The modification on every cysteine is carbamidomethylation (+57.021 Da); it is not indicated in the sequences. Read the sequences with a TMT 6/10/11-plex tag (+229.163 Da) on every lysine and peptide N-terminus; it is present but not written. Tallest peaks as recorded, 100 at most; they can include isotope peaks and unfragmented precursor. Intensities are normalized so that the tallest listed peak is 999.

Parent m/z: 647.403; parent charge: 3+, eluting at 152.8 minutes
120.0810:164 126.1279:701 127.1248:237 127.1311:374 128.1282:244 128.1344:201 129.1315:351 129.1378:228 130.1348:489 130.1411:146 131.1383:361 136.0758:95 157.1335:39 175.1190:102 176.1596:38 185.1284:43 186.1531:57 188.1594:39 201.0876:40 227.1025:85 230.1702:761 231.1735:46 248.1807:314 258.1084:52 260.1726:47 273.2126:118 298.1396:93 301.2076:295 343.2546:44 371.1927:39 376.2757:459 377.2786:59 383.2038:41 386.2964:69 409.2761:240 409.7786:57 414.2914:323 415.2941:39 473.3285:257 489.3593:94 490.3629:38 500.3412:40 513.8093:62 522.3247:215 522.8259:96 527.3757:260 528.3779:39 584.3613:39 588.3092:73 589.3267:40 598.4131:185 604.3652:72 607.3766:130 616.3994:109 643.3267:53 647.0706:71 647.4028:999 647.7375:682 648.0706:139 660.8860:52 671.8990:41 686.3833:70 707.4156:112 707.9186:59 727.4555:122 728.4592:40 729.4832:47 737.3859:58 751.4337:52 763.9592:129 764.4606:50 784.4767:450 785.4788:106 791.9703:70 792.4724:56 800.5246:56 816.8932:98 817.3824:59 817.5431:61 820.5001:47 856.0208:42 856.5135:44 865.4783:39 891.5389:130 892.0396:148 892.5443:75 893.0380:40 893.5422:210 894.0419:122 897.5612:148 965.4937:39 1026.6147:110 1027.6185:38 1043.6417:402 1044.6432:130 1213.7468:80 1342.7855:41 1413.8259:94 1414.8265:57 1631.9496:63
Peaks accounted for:
m/z 376.2757: y1 +K
m/z 817.5431: y5
m/z 409.2761: y5(2+)
m/z 1043.6417: y7 +PE
m/z 522.3247: y7(2+)
m/z 1213.7468: y9 +GI
m/z 607.3766: y9(2+)
m/z 1342.7855: y10 +E
m/z 671.8990: y10(2+)
m/z 1413.8259: y11 +A
m/z 707.4156: y11(2+)
m/z 763.9592: y12(2+) +I
m/z 820.5001: y13(2+) +I
m/z 301.2076: b1 +A
m/z 414.2914: b2 +I
m/z 527.3757: b3 +I
m/z 598.4131: b4 +A
m/z 727.4555: b5 +E
m/z 784.4767: b6 +G
m/z 897.5612: b7 +I
m/z 616.3994: y3-NH3
m/z 729.4832: y4-NH3
m/z 800.5246: y5-NH3
m/z 1026.6147: y7-NH3
m/z 513.8093: y7-NH3(2+)
m/z 273.2126: a1
m/z 386.2964: a2
m/z 647.4028: precursor(3+)
m/z 157.1335: int(IA-CO)
m/z 185.1284: int(IA)
m/z 201.0876: int(AE)
m/z 227.1025: int(PE)
m/z 258.1084: int(AEG)
m/z 298.1396: int(PEA)
m/z 371.1927: int(IAEG)
m/z 230.1702: cleaved tag
m/z 126.1279: tag reporter
m/z 127.1248: tag reporter
m/z 127.1311: tag reporter
m/z 128.1282: tag reporter
m/z 128.1344: tag reporter
m/z 129.1315: tag reporter
m/z 129.1378: tag reporter
m/z 130.1348: tag reporter
m/z 130.1411: tag reporter
m/z 131.1383: tag reporter
m/z 231.1735: cleaved tag 13C
m/z 377.2786: y1 13C
m/z 409.7786: y5(2+) 13C
m/z 415.2941: b2 13C
m/z 522.8259: y7(2+) 13C
m/z 528.3779: b3 13C
m/z 647.7375: precursor(3+) 13C
m/z 648.0706: precursor(3+) 13C2
m/z 707.9186: y11(2+) 13C
m/z 728.4592: b5 13C
m/z 764.4606: y12(2+) 13C
m/z 785.4788: b6 13C
m/z 1027.6185: y7-NH3 13C
m/z 1044.6432: y7 13C
m/z 1414.8265: y11 13C
Sequences that fit:
#1 AIIAEGIPEALTRK: 0.99
Modifications: only the fixed ones; Theoretical neutral mass: 1939.1872 Da; Intensity explained: 78%; Cleavages seen: 9 of 13; From protein: ATP-citrate synthase (ACLY, P53396); Protein positions: 595-608; Neutral mass: 1939.187 Da; Peptide ends: one end was not made by the enzyme

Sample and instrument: The sample material stems from Homo sapiens. Recorded for this sample: material: lung tissue; clinical group: never-smoker lung adenocarcinoma without EGFR or ALK alteration; extract: tryptic peptides, high-pH reversed-phase fraction, global proteome; fraction: 17. Enzymatic digestion was performed using trypsin. Peptides were fragmented with HCD and the spectra were recorded on Q Exactive.